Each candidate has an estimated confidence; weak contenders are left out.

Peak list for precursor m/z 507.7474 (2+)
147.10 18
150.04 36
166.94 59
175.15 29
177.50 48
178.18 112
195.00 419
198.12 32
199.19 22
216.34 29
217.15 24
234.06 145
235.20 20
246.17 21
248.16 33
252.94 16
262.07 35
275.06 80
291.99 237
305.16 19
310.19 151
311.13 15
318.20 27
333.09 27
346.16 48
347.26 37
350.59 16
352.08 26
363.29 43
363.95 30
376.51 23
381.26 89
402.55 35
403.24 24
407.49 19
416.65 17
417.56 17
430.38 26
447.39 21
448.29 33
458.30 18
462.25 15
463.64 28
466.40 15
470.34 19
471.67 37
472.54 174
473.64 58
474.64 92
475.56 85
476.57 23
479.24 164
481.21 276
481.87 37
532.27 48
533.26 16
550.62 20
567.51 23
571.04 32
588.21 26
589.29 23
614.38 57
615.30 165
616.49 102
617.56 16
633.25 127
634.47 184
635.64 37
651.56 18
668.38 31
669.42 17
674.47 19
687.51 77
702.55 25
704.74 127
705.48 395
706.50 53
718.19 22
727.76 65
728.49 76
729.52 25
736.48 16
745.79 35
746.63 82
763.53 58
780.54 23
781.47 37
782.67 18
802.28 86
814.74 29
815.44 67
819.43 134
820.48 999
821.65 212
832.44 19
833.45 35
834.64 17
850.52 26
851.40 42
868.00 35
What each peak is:
mz,ion
820.48,y8
195.00,b2
705.48,y7
821.65,y8 13C
634.47,y6
479.24,y9++
310.19,b3
178.18,b2-NH3
381.26,b4
687.51,y7-H2O
706.50,y7 13C
363.29,b4-H2O
851.40,b9-NH3
347.26,y3
635.64,y6 13C
781.47,b8
448.29,y4
668.38,b7
430.38,y4-H2O
850.52,b9-H2O
669.42,b7 13C
Proposed sequence: GHDAQ(+0.98)GTLSK
ID confidence: good
Modified residues: deamidation on Q5; Chemical formula: C41H67N13O17; Calculated monoisotopic mass: 1013.4778 Da; Error: +2.4 ppm; Bond coverage: 7 of 9; Species: Bos taurus; Residues whose order the peaks leave open: Q5-G6, S9-K10

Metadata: The biological source of the sample is Bos taurus. The sample: material: brain cortex; health: healthy; treatment: adult (7-12 years). Digested with trypsin. Instrument used: LTQ Orbitrap. Fragmentation used: CID. Expect fragment mass errors of up to 0.5 m/z.